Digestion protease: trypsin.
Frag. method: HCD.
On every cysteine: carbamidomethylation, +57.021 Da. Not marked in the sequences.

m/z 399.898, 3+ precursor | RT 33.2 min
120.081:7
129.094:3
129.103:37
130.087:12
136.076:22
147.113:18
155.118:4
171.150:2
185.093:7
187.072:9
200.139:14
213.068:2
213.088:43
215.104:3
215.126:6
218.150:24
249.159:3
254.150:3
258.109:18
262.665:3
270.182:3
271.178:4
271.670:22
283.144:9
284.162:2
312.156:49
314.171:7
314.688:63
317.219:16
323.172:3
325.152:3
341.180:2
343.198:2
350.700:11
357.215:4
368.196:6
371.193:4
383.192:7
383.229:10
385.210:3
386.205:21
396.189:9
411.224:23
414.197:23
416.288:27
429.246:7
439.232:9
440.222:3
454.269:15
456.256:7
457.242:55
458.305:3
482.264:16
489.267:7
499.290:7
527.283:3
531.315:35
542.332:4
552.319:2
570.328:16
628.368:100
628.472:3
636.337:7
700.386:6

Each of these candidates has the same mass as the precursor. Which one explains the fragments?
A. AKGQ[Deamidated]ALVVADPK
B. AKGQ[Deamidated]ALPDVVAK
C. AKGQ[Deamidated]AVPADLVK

B fits best.

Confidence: 90%
Identified fragments: 147.113 -> y1, 218.150 -> y2, 317.219 -> y3, 416.288 -> y4, 531.315 -> y5, 628.368 -> y6, 314.688 -> y6(2+), 200.139 -> b2, 386.205 -> b4, 457.242 -> b5, 570.328 -> b6, 129.103 -> y1-H2O, 130.087 -> y1-NH3, 368.196 -> b4-H2O, 185.093 -> b4-NH3(2+), 439.232 -> b5-H2O, 552.319 -> b6-H2O, 383.192 -> b8-NH3(2+), 482.264 -> b10-NH3(2+), 429.246 -> a5, 542.332 -> a6, 187.072 -> int GQ[Deamidated], 213.088 -> int PD, 215.104 -> int DV, 258.109 -> int GQ[Deamidated]A, 270.182 -> int VVA, 312.156 -> int PDV, 314.171 -> int Q[Deamidated]AL, 371.193 -> int GQ[Deamidated]AL, 385.210 -> int DVVA, 411.224 -> int Q[Deamidated]ALP